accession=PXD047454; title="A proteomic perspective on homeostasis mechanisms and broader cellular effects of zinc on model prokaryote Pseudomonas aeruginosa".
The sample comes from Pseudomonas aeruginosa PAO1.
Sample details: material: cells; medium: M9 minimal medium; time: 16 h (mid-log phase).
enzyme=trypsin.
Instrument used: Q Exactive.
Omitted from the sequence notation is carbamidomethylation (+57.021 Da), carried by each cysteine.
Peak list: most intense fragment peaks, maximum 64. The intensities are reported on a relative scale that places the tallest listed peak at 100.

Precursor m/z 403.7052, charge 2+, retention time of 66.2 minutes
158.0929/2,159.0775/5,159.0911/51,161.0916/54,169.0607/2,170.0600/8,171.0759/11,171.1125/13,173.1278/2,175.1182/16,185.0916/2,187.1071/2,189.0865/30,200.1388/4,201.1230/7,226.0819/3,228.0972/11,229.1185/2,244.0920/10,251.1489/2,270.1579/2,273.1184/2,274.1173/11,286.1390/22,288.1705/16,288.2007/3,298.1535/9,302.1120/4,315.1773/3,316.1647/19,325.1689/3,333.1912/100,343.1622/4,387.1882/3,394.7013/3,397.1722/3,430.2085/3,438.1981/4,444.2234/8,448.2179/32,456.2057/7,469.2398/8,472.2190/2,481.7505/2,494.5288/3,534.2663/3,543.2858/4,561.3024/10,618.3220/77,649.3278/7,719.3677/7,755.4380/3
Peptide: STGIDWK, confident
Molecular formula: C36H55N9O12 | Precursor mass error: -1.5 ppm | Explained intensity: 78% | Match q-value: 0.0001 | Protein match: Beta-ketoacyl-[acyl-carrier-protein] synthase FabY (fabY, Q9HU15) | Location: 200-206 | Order taken from the database: W6-K7
Annotated peaks: y2 = 333.1912, y3 = 448.2179, y4 = 561.3024, y5 = 618.3220, y6 = 719.3677, b2 = 189.0865, y2-17 = 316.1647, y3-18 = 430.2085, y4-18 = 543.2858, b2-18 = 171.0759, b3-18 = 228.0972, b5-18 = 456.2057, a2 = 161.0916, parent-18^2 = 394.7013, internal-TG = 159.0775, internal-GI = 171.1125, internal-ID-28 = 201.1230, internal-ID = 229.1185, internal-DW-28 = 274.1173, internal-GID = 286.1390, internal-DW = 302.1120, internal-TGID = 387.1882, internal-GIDW = 472.2190, imm. W = 159.0911